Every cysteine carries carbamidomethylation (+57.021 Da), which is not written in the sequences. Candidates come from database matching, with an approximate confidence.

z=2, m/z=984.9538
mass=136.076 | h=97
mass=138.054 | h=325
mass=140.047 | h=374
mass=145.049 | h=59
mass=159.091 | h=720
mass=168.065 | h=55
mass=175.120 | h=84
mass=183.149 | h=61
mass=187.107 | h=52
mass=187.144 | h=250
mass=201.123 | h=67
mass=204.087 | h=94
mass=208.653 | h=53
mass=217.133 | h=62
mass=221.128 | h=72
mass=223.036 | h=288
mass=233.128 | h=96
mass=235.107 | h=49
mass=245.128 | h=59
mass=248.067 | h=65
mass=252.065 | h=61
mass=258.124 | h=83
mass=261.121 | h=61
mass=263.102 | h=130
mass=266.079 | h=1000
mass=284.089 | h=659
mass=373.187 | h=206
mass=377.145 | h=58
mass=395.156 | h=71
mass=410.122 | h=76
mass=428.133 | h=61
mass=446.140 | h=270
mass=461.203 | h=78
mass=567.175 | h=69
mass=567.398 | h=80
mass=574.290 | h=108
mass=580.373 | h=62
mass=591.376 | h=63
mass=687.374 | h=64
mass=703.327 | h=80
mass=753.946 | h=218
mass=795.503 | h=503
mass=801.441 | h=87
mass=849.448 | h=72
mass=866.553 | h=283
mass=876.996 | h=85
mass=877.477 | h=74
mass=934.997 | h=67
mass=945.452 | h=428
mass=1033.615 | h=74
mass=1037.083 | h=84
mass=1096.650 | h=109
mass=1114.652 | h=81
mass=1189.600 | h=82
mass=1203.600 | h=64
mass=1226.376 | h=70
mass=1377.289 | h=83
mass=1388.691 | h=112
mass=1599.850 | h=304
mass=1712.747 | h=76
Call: LPYAEIEEPFQAWFDGG, probable, 85%
Monoisotopic mass: 1967.8941 Da; Precursor error: -0.6 ppm; Bonds covered: 6 of 16; Protein's organism: Nematostella vectensis; Termini: one end was not made by the enzyme; Stretches of unproven order: L1-E5, P9-F10, Q11-A12, F14-G17
Peak assignments: 159.09 -> imm W | 945.45 -> b8 | 1388.69 -> b12 | 574.29 -> b5 | 136.08 -> imm Y | 1189.60 -> b10 | 395.16 -> y4 | 687.37 -> b6 | 183.15 -> a2 | 377.15 -> y4-H2O

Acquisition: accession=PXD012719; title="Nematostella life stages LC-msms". The sample originates from Nematostella vectensis. Enzymatic digestion was performed using trypsin. Mass spectrometer: Q Exactive. Fragment peaks have been charge-reduced to 1+ wherever their charge could be determined.